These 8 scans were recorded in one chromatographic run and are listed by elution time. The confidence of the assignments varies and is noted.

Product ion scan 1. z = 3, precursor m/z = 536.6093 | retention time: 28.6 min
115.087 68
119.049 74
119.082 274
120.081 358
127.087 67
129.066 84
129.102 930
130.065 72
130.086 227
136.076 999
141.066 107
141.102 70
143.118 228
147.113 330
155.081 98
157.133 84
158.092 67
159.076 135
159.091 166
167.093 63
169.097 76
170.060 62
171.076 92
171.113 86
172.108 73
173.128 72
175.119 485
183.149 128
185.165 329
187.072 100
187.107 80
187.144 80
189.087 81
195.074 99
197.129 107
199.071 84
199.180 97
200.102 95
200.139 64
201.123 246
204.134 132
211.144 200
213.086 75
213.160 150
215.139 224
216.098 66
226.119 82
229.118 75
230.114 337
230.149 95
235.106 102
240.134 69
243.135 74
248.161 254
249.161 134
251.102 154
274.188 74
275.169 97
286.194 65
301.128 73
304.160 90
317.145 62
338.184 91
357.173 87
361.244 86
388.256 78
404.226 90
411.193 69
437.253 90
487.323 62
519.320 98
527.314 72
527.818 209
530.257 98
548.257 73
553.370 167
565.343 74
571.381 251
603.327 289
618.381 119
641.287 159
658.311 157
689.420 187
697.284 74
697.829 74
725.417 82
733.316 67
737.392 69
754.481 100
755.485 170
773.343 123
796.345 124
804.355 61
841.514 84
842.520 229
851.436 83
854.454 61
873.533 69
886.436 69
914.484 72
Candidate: VLIGEDENGDKVYR picked at isotope +1
Confidence: high, 98%
Runners-up: none in contention
From protein: Plus3 domain-containing protein (PHATRDRAFT_38931, B7G787)
Species: Phaeodactylum tricornutum
Peaks accounted for:
136.076,immonium Y
158.092,y1-NH3
175.119,y1
185.165,a2
213.160,b2
338.184,y2
437.253,y3
548.257,y9++
565.343,y4
641.287,y11++
697.829,y12++
737.392,y6
851.436,y7

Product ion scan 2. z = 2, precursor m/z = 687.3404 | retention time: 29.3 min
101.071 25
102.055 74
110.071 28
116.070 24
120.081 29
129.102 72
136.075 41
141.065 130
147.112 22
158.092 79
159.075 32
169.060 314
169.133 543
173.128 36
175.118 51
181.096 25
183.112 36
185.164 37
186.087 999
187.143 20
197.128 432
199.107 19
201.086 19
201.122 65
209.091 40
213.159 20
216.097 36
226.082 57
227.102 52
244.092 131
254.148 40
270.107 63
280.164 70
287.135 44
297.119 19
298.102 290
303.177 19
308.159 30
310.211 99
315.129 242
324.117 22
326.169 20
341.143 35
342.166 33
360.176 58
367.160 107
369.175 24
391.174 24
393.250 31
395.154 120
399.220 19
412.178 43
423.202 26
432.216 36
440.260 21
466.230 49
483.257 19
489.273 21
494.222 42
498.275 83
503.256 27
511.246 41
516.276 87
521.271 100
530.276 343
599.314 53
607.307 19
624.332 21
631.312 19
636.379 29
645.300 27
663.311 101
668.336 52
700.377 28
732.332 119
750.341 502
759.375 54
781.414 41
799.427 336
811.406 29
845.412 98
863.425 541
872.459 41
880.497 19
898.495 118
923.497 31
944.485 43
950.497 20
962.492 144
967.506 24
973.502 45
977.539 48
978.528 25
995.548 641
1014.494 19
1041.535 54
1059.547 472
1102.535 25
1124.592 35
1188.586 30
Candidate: ANEPVLSM[+15.9949]RP[+15.9949]ID
Confidence: medium, 70%
Runners-up: anything else (very low, 30%)
Peaks accounted for:
102.055,immonium E
158.092,a2
169.060,b2-NH3
169.133,internal PV-CO
173.128,internal LS-CO
183.112,internal LS-H2O
185.164,internal VL-CO
186.087,b2
197.128,internal PV
199.107,internal EP-CO
201.122,internal LS
209.091,internal EP-H2O
213.159,internal VL
216.097,internal NE-CO
226.082,internal NE-H2O
227.102,internal EP
244.092,internal NE
287.135,a3
297.119,b3-H2O
298.102,b3-NH3
308.159,internal EPV-H2O
310.211,internal PVL
315.129,b3
326.169,internal EPV
341.143,internal NEP
342.166,y3-H2O
360.176,y3
367.160,y6-NH3++
391.174,internal SM[+15.9949]R
395.154,b4-NH3
412.178,b4
432.216,y7++
483.257,a5
494.222,b5-NH3
498.275,y9-CH4SO++
511.246,b5
516.276,y4
521.271,y9-H2O++
530.276,y9++
599.314,y5-CH4SO
607.307,b6-NH3
624.332,b6
645.300,y5-H2O
663.311,y5
700.377,internal PVLSM[+15.9949]R
732.332,y6-H2O
750.341,y6
799.427,y7-CH4SO
845.412,y7-H2O
863.425,y7
898.495,y8-CH4SO
944.485,y8-H2O
950.497,b9-CH4SO
962.492,y8
995.548,y9-CH4SO
1014.494,b9
1041.535,y9-H2O
1059.547,y9
1124.592,y10-CH4SO
1188.586,y10

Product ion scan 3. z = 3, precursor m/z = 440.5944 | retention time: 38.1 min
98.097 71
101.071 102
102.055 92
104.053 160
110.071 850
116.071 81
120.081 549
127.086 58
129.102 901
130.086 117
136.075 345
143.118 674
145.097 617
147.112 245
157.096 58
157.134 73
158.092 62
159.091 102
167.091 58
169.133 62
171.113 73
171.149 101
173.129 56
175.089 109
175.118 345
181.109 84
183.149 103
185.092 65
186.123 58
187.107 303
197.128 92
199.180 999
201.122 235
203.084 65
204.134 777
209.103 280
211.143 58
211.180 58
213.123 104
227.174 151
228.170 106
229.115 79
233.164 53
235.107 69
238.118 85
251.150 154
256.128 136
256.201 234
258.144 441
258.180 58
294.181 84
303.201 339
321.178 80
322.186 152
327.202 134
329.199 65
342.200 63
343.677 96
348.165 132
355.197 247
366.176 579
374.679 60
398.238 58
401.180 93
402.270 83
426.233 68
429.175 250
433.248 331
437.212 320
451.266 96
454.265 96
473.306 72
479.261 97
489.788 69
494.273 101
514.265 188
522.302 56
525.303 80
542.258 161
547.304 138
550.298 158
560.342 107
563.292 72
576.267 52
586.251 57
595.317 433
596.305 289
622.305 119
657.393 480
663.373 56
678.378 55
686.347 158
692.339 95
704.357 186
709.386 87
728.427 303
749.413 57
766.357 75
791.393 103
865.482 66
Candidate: unidentified

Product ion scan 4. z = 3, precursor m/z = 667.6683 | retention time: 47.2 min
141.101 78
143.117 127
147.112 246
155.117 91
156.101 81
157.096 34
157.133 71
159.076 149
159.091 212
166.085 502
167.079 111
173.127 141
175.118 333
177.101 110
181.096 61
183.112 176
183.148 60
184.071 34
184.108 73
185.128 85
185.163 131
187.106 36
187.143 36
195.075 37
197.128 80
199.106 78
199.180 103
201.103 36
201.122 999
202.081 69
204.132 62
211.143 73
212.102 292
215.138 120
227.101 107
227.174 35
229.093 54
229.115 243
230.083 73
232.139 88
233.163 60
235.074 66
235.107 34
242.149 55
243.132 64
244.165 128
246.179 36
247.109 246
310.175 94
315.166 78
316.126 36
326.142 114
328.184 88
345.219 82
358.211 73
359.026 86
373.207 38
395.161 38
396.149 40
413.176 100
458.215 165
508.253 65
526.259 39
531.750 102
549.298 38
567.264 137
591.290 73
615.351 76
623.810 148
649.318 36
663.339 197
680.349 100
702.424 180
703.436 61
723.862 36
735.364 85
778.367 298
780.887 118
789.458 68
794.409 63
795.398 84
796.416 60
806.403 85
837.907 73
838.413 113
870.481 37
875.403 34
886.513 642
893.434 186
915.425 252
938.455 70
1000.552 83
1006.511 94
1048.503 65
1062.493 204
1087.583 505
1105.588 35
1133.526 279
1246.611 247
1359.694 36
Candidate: DIPNNSIIAFHDNSSSIR picked at isotope +1
Confidence: high, 99%
Runners-up: none in contention
From protein: phosphoribosylformylglycinamidine synthase (PHATRDRAFT_17772, B7FQE5)
Species: Phaeodactylum tricornutum
Peaks accounted for:
175.118,y1
201.122,a2
229.115,b2
315.166,internal NSI
316.126,internal NNS
326.142,internal PNN
358.211,y3-NH3
413.176,internal PNNS
458.215,y8++
526.259,internal PNNSI
531.750,y9++
549.298,y5
567.264,y10++
591.290,y16+++
623.810,y11++
663.339,y6
680.349,y12++
723.862,y13++
778.367,y7
780.887,y14++
837.907,y15++
838.413,y15++ iso1
915.425,y8
1062.493,y9
1133.526,y10
1246.611,y11
1359.694,y12

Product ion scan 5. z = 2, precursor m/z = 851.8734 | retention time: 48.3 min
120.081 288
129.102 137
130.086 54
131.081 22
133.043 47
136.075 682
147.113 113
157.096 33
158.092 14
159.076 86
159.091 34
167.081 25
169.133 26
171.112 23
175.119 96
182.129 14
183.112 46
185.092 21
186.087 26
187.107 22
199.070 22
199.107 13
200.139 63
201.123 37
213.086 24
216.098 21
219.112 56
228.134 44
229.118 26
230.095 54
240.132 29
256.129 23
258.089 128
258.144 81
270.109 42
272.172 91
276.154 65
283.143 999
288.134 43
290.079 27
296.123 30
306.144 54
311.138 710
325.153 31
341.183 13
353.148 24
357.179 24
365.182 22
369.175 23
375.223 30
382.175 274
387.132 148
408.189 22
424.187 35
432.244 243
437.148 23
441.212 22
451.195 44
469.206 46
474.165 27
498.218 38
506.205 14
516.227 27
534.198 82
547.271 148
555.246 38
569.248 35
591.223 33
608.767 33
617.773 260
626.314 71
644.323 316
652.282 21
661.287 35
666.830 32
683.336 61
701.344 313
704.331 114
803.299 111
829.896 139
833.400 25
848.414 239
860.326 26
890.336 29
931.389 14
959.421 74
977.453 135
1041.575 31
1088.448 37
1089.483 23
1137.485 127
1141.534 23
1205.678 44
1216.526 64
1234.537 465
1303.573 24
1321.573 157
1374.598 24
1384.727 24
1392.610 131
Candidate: YFASPC[+57.0215]EFGPN[+0.9840]GVEK
Confidence: high, 99%
Runners-up: none in contention
From protein: malate dehydrogenase (PTTT1_LOCUS33336, A0A8J9SQU9)
Species: Phaeodactylum tricornutum
Peaks accounted for:
120.081,immonium F
129.102,y1-H2O
130.086,y1-NH3
131.081,internal AS-CO
133.043,immonium C(cam)
136.075,immonium Y
147.113,y1
157.096,internal GV
159.076,internal AS
167.081,internal SP-H2O
185.092,internal SP
201.123,internal VE-CO
213.086,internal PN[+0.9840]
219.112,internal FA
229.118,internal VE
230.095,internal PC[+57.0215]-CO
256.129,internal ASP
258.089,internal PC[+57.0215]
258.144,y2-H2O
270.109,internal GPN[+0.9840]
276.154,y2
283.143,a2
288.134,internal FAS-H2O
290.079,internal C[+57.0215]E
306.144,internal FAS
311.138,b2
369.175,internal PN[+0.9840]GV
375.223,y3
382.175,b3
387.132,internal PC[+57.0215]E
432.244,y4
437.148,internal C[+57.0215]EF
441.212,a4
451.195,b4-H2O
469.206,b4
474.165,internal SPC[+57.0215]E
498.218,internal PN[+0.9840]GVE
534.198,internal PC[+57.0215]EF
547.271,y5
569.248,y10++
591.223,internal PC[+57.0215]EFG
608.767,y11-H2O++
617.773,y11++
626.314,y6-H2O
644.323,y6
652.282,y12-H2O++
661.287,y12++
683.336,y7-H2O
701.344,y7
848.414,y8
977.453,y9
1137.485,y10
1216.526,y11-H2O
1234.537,y11
1321.573,y12
1374.598,y13-H2O
1392.610,y13

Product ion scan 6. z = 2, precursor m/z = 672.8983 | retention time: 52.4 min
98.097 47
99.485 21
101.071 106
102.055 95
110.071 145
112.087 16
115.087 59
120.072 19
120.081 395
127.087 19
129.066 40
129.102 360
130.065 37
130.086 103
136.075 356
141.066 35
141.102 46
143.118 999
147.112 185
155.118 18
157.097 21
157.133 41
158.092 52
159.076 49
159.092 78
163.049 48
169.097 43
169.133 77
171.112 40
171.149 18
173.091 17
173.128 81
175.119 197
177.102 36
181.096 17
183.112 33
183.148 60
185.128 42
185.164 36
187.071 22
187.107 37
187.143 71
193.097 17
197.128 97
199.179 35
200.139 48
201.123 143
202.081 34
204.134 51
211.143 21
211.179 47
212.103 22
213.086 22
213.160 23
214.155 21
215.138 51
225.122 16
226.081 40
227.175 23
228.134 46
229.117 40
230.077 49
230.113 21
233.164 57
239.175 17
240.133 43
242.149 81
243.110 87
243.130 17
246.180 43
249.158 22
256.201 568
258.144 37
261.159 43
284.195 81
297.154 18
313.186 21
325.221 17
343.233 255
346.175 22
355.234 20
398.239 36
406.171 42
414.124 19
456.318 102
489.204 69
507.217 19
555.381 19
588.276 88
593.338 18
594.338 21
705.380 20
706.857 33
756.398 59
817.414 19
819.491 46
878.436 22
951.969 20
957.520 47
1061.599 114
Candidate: [+57.0215]-LINQYTVLPVK
Confidence: fairly high, 90%
Runners-up: none in contention
From protein: ATP-dependent zinc metalloprotease FtsH (ftsH, A0A6B9XNC3)
Species: Phaeodactylum tricornutum
Peaks accounted for:
101.071,immonium Q
129.102,y1-H2O
130.086,y1-NH3
136.075,immonium Y
143.118,a1
147.112,y1
169.133,internal PV-CO
171.112,b1
173.128,internal TV-CO
183.112,internal TV-H2O
183.148,internal LP-CO
185.164,internal VL-CO
197.128,internal PV
200.139,internal IN-CO
201.123,internal TV
211.143,internal LP
213.160,internal VL
228.134,internal IN
243.110,internal NQ
246.180,y2
256.201,a2
284.195,b2
325.221,y3-H2O
343.233,y3
398.239,b3
406.171,internal NQY
456.318,y4
507.217,internal NQYT
555.381,y5
819.491,y7
1061.599,y9

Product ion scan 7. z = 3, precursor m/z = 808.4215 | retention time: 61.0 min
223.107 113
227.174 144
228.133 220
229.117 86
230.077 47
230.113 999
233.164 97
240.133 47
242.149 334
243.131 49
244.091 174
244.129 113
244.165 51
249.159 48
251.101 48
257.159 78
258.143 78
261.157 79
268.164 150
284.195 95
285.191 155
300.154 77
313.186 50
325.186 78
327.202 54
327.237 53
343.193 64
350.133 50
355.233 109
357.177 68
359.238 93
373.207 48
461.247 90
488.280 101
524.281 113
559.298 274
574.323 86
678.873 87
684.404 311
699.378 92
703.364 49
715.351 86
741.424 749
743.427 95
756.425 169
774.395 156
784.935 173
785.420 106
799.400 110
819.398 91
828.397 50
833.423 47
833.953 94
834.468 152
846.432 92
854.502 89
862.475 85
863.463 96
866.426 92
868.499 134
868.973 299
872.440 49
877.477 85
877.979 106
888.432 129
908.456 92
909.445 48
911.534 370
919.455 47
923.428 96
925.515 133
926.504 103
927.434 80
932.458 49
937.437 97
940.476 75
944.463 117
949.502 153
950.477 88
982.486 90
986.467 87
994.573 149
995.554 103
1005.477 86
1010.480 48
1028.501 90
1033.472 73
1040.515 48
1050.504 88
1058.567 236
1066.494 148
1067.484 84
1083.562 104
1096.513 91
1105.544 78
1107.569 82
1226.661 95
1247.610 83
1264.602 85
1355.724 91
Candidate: VVSYGITGC[+57.0215]EPTVM[+15.9949]GIGPVEAIR picked at isotope +2
Confidence: fairly high, 90%
Runners-up: none in contention
From protein: Acetyl-CoA C-acyltransferase (PTTT1_LOCUS10789, A0A8J9T852)
Species: Phaeodactylum tricornutum
Peaks accounted for:
228.133,internal GIG
268.164,b3-H2O
300.154,internal VEA
325.186,internal GIGP
359.238,y3
488.280,y4
684.404,y6
741.424,y7
854.502,y8
909.445,a9
911.534,y9
937.437,b9
994.573,y10-CH4SO
1058.567,y10
1066.494,b10
1264.602,b12
1355.724,y13

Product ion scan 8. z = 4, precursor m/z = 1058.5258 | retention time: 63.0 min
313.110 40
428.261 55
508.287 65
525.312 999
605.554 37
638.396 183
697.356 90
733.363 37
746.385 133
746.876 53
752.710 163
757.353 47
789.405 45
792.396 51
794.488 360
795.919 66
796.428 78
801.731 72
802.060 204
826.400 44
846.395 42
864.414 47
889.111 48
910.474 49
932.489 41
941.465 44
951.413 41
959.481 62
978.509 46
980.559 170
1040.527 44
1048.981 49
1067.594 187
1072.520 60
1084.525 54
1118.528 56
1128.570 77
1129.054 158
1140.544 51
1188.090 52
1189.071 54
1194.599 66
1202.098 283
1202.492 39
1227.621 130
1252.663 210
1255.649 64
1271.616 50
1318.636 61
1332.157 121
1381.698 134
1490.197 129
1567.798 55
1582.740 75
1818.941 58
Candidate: RIVGPLATGETC[+57.0215]HVVIDHEGN[+0.9840]FPYWEGQSWGVIPPGVR
Confidence: medium, 75%
Runners-up: anything else (very low, 25%)
Peaks accounted for:
428.261,y4
508.287,y5-NH3
525.312,y5
638.396,y6
746.385,b14++
794.488,y8
795.919,b15++
802.060,b22+++
978.509,b18++
980.559,y9
1067.594,y10
1084.525,b29+++
1129.054,b21++
1252.663,y12
1255.649,b12
1381.698,y13
1490.197,b26++
1567.798,y14
1582.740,b28++
1818.941,b17

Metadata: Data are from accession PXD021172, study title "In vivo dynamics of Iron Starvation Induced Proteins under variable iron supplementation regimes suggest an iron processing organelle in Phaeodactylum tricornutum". The analysed material came from Phaeodactylum tricornutum. Sample conditions: material: cells. Proteins were proteolysed with trypsin. Measurements were performed with Q Exactive Plus as the instrument.